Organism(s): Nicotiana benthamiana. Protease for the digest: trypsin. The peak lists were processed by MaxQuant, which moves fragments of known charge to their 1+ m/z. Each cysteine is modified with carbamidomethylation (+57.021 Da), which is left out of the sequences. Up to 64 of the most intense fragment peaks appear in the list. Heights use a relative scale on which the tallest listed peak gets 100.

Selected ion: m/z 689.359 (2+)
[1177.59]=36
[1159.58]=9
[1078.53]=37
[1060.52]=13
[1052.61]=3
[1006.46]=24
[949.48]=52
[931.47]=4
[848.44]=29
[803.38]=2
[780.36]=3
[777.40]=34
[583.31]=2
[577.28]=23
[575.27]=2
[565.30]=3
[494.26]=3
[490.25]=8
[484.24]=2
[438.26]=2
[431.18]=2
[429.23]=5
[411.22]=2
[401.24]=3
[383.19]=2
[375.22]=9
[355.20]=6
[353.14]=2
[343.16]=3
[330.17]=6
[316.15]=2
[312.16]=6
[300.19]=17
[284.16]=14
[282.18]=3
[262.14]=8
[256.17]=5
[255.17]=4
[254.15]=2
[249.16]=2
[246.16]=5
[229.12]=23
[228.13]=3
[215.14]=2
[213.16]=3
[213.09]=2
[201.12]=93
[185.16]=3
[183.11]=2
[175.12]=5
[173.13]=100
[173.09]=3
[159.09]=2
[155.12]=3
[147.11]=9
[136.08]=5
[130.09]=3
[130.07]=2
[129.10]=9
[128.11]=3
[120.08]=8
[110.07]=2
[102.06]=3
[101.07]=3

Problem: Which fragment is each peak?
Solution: 147.11 (y1 +K), 262.14 (y2 +D), 375.22 (y3 +L), 490.25 (y4 +N[Deamidated]), 577.28 (y5 +S), 777.40 (y7 +SL), 848.44 (y8 +A), 949.48 (y9 +T), 1078.53 (y10 +E), 1177.59 (y11 +V), 201.12 (b2 +SI), 300.19 (b3 +V), 429.23 (b4 +E), 129.10 (y1-18), 130.09 (y1-17), 931.47 (y9-18), 1060.52 (y10-18), 1159.58 (y11-18), 183.11 (b2-18), 282.18 (b3-18), 411.22 (b4-18), 583.31 (b6-18), 173.13 (a2), 401.24 (a4), 173.09 (TA internal), 185.16 (IV-28 internal), 213.16 (IV internal), 229.12 (VE internal), 312.16 (VET-18 internal), 316.15 (LSN[Deamidated] internal), 330.17 (VET internal), 431.18 (SN[Deamidated]LD internal), 102.06 (imm E)

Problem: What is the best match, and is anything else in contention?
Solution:
* SIVETASLSN[Deamidated]LDK (very strong)

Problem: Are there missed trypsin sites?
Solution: None.

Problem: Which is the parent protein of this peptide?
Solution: Uncharacterized protein (LOC107814223, A0A1S4C1P2, Nicotiana tabacum), residues 119 to 131.

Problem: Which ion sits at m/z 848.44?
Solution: m/z: 848.44 | Ion: y8 | Description: the last 8 residues (ASLSNLDK), charge 1+